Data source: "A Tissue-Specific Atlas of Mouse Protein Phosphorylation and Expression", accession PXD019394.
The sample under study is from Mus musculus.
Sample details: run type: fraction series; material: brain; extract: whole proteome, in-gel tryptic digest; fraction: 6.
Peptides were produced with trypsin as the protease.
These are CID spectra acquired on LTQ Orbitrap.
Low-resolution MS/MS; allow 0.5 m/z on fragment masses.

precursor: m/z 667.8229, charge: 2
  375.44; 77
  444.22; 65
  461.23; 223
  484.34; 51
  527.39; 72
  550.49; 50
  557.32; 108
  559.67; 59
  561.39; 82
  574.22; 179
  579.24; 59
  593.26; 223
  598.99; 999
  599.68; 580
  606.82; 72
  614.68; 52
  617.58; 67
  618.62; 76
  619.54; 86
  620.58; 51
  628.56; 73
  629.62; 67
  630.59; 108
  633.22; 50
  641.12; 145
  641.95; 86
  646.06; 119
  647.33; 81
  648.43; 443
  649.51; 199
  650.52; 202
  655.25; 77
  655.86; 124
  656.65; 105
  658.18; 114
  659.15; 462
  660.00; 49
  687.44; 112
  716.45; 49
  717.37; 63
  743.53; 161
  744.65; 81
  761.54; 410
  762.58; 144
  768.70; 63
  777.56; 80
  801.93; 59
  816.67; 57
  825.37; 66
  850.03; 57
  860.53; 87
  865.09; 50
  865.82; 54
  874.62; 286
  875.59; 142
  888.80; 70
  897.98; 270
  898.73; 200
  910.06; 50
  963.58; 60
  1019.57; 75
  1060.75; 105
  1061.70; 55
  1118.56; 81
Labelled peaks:
mz,ion
375.44,y3+
444.22,b3-NH3+
461.23,b3+
557.32,b4-NH3+
561.39,y4+
574.22,b4+
648.43,y5+
649.51,y5+ iso1
659.15,precursor-H2O++
687.44,b5+
743.53,y6-H2O+
744.65,y6-H2O+ iso1
761.54,y6+
762.58,y6+ iso1
874.62,y7+
875.59,y7+ iso1
1060.75,y8+
1061.70,y8+ iso1
Likeliest peptide: C[+57.0215]NE[+57.0215]IISWLDK (confidence 90%)
Error: -1.8 ppm
Explained intensity: 38%
Bonds covered: 6 of 9
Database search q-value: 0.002
Protein's organism: Mus musculus
Observed mass: 1333.631 Da
Order taken from the database: C1-N2, L8-K10